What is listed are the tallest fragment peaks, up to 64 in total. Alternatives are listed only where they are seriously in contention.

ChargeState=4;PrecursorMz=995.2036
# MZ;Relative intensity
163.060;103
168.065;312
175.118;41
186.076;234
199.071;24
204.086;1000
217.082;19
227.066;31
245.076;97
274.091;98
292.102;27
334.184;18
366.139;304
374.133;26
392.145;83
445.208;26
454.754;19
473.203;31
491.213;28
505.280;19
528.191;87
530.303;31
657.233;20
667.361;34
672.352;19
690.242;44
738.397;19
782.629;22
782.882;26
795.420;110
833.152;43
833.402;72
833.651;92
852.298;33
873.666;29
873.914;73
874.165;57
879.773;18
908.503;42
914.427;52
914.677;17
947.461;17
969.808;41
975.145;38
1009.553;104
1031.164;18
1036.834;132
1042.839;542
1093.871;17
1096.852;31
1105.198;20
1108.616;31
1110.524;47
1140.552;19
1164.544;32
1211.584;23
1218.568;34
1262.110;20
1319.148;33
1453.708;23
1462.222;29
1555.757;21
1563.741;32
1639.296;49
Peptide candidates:
1. EDFVLTAAHC[+57.0215]WGSNINVTLGAHNIQR carrying about 1054 Da of N-glycan of unsettled composition, highly likely, 90%
Marked peaks: HexNAc-2H2O = 168.07, y1 = 175.12, HexNAc-H2O = 186.08, HexNAc = 204.09, a2 = 217.08, b2-H2O = 227.07, b2 = 245.08, y5 2+ = 334.18, HexHexNAc = 366.14, b3-H2O = 374.13, b3 = 392.15, y8 2+ = 454.75, b4-H2O = 473.20, b4 = 491.21, y9 2+ = 505.28, Hex2HexNAc = 528.19, y4 = 530.30, y5 = 667.36, y6 = 738.40, y7 = 795.42, Y2 4+ = 833.15, Y2 4+ isotope = 833.40, Y2 4+ 2nd isotope = 833.65, Y3 4+ = 873.67, Y3 4+ isotope = 873.91, Y3 4+ 2nd isotope = 874.17, y8 = 908.50, Y0 3+ = 975.15, y9 = 1009.55, Y1 3+ = 1042.84, y10 = 1108.62, Y2 3+ = 1110.52, Y3 3+ = 1164.54, Y4 3+ = 1218.57, Y0 2+ = 1462.22, Y1 2+ = 1563.74

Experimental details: Proteolysis was carried out with trypsin. Fragmentation: HCD.